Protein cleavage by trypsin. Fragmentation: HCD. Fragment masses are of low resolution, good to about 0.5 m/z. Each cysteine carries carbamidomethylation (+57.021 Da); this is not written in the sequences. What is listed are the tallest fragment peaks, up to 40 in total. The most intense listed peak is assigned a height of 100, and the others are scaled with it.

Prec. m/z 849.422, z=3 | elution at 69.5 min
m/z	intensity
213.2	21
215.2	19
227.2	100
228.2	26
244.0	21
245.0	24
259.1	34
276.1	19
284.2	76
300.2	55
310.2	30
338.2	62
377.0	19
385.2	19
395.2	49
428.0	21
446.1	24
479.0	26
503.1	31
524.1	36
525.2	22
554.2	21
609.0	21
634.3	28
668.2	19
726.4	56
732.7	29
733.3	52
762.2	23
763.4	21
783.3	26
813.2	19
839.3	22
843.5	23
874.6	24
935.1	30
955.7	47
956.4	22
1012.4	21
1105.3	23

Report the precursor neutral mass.
First m/z − 1.00728, then × 3: 2545.244 Da.

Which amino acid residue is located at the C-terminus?
That is lysine (K).

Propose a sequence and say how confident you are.
1. [Gln->pyro-Glu]-QLIGEITDQTPVYETIHAMFEK (confidence 99%)

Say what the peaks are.
276.1 y2
310.2 a3
338.2 b3
377.0 b4-H2O
395.2 b4
524.1 b5
554.2 y4
733.3 y12++
762.2 y6
783.3 y13++
843.5 precursor-H2O+++
955.7 y16++
1012.4 y17++
1105.3 y9

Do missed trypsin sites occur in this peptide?
No missed cleavages.

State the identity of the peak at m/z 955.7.
That's y16++ at m/z 955.7, in other words the last 16 residues (TDQTPVYETIHAMFEK), charge 2+.